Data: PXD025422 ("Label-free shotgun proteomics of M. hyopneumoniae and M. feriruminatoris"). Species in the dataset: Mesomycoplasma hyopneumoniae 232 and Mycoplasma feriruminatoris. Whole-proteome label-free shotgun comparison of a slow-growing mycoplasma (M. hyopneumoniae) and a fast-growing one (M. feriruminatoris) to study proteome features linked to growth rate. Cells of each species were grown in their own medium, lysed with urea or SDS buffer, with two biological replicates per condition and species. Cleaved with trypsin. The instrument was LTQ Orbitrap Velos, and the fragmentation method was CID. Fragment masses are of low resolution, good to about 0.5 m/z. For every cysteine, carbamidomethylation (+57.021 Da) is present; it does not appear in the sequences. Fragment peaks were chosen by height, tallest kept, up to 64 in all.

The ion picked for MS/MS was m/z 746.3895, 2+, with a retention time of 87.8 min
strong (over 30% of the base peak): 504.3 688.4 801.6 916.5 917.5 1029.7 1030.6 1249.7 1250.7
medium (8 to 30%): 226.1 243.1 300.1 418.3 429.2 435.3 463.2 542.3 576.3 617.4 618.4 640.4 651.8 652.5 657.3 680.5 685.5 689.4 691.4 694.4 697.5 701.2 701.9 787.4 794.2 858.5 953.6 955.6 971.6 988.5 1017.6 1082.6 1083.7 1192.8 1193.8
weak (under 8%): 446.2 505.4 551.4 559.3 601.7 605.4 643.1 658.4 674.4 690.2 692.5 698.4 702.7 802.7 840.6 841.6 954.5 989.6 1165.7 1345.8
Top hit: NQGYIDLAIDEIK (99%)
Modifications: none
Elemental formula: C66H106N16O23
Monoisotopic mass: 1490.7617 Da
Matched intensity: 74%
Bonds covered: 9 of 12
Protein's organism: Mesomycoplasma hyopneumoniae
Precursor neutral mass: 1490.764 Da
Peak identities:
| m/z | ion |
|---|---|
| 504.3 | y4 |
| 617.4 | y5 |
| 688.4 | y6 |
| 801.6 | y7 |
| 916.5 | y8 |
| 1029.7 | y9 |
| 1192.8 | y10 |
| 1249.7 | y11 |
| 243.1 | b2 |
| 300.1 | b3 |
| 463.2 | b4 |
| 576.3 | b5 |
| 691.4 | b6 |
| 988.5 | b9 |
| 1345.8 | b12 |
| 680.5 | y12-H2O^2 |
| 226.1 | b2-NH3 |
| 446.2 | b4-NH3 |
| 559.3 | b5-NH3 |
| 674.4 | b6-NH3 |
| 787.4 | b7-NH3 |
| 858.5 | b8-NH3 |
| 971.6 | b9-NH3 |
| 435.3 | a4 |
| 505.4 | y4 iso1 |
| 618.4 | y5 iso1 |
| 689.4 | y6 iso1 |
| 802.7 | y7 iso1 |
| 917.5 | y8 iso1 |
| 989.6 | b9 iso1 |
| 1030.6 | y9 iso1 |
| 1193.8 | y10 iso1 |
| 1250.7 | y11 iso1 |